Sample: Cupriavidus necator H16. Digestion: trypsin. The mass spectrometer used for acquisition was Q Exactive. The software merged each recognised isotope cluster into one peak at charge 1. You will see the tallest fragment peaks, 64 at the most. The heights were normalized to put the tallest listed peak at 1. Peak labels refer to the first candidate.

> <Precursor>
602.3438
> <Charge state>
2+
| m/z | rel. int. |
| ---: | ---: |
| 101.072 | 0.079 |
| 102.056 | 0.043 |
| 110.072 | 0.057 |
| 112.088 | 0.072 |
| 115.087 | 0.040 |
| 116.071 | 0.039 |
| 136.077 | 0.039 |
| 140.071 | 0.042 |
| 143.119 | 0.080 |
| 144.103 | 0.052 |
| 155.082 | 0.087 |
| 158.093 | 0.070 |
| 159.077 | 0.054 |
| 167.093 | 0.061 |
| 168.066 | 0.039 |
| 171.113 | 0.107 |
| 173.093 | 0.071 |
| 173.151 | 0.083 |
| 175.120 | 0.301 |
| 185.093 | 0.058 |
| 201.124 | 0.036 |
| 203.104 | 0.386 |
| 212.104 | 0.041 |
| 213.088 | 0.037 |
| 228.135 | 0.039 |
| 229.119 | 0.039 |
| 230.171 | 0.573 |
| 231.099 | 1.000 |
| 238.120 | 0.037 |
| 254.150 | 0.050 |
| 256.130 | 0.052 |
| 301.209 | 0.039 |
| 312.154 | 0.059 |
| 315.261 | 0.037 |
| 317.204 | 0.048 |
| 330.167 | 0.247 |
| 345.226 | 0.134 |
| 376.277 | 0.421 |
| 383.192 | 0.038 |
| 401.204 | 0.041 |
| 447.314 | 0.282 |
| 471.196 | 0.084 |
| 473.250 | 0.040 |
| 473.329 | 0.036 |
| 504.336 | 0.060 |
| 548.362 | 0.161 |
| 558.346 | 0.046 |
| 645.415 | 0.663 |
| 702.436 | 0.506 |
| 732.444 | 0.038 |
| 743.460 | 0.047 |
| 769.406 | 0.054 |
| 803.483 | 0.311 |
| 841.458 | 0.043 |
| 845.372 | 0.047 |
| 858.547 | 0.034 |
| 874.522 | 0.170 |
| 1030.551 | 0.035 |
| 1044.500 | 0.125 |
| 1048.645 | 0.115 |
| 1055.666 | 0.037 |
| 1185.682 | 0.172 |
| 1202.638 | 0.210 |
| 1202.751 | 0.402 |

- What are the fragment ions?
  102.056 [imm(E)], 143.119 [int VA-CO], 155.082 [int GP], 159.077 [int TG], 171.113 [int VA], 173.093 [int AT], 201.124 [int EV-CO], 203.104 [a2+], 213.088 [b2-H2O+], 229.119 [int EV], 230.171 [intact tag], 231.099 [b2+], 238.120 [int TGP-H2O], 256.130 [int TGP], 312.154 [b3-H2O+], 330.167 [b3+], 376.277 [y1+], 383.192 [b4-H2O+], 401.204 [b4+], 447.314 [y2+], 548.362 [y3+], 645.415 [y4+], 702.436 [y5+], 803.483 [y6+], 874.522 [y7+]

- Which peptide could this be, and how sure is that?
    TEVATGPTAK[+229.1629] [confident]

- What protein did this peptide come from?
  Tyrosine--tRNA ligase (tyrS, Q0KED1), residues 2 to 11.